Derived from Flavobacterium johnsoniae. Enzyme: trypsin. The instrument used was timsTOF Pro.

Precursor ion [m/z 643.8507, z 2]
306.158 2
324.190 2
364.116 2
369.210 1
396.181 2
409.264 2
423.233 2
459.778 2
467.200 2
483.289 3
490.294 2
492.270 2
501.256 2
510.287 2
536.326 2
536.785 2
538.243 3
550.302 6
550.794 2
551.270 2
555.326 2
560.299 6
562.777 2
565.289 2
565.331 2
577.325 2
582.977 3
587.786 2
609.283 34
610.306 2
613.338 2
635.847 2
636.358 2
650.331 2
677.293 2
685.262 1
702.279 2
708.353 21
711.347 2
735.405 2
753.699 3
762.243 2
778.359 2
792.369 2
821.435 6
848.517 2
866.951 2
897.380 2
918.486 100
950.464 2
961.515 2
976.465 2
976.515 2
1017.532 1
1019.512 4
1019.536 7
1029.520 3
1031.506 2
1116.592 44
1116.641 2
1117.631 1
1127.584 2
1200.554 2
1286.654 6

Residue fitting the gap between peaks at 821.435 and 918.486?
Peak-to-peak difference 97.051; matches proline (P), residue mass 97.053.

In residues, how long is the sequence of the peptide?
12 residues long.

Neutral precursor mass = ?
1285.687 Da [(m/z − 1.00728) × 2].

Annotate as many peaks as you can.
y2+ at 306.158 | y4+ at 538.243 | y5+ at 609.283 | y6+ at 708.353 | y7+ at 821.435 | y8+ at 918.486 | y9+ at 1019.536 | y10+ at 1116.592 | b4+ at 369.210 | internal PLVATM at 613.338

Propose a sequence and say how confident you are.
GIPTPLVATMMR
Posterior probability: 0.99

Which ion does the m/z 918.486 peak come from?
You are looking at y8+ at m/z 918.486, which corresponds to the last 8 residues (PLVATMMR), charge 1+.